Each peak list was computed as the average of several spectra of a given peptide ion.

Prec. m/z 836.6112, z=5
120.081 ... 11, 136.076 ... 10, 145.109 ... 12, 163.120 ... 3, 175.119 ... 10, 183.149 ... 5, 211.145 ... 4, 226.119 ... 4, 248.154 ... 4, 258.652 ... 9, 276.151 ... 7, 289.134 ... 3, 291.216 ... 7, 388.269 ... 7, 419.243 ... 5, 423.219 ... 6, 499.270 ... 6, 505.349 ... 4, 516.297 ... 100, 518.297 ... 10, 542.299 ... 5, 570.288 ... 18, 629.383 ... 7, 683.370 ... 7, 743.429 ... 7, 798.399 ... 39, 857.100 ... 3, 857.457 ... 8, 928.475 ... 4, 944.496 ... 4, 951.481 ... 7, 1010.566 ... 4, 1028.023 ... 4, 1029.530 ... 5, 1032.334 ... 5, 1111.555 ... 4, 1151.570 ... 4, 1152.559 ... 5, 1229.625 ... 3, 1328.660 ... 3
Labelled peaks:
mz,ion
516.30,y4
798.40,b5
570.29,b3
145.11,cleaved tag
120.08,immonium F
175.12,y1
258.65,y4++
857.46,y7
683.37,b4
743.43,y6
629.38,y5
276.15,b1
423.22,b2
499.27,y4-NH3
183.15,int IP-CO
542.30,a3
419.24,y3
944.50,y8
928.48,b21+++
211.15,int IP
248.15,a1
857.10,b19+++
289.13,y2-NH3
1229.63,y11
Peptide call: [iTRAQ4plex]-MFFLDPTDLDVERDEETVK[iTRAQ4plex]TIS[Phospho]PSTSNNIPLMR (prob. 0.75); or [iTRAQ4plex]-MFFLDPTDLDVERDEETVK[iTRAQ4plex]T[Phospho]ISPSTSNNIPLMR (prob. 0.10); or [iTRAQ4plex]-MFFLDPTDLDVERDEET[Phospho]VK[iTRAQ4plex]TISPSTSNNIPLMR (prob. 0.05)
Positional isomers that this scan does not fully resolve.
Protein match: Serine/threonine-protein kinase D3 (Prkd3, Q8K1Y2) | Position in protein: 370-402 | Species: Mus musculus

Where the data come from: This one is from Mus musculus. Acquired with HCD fragmentation.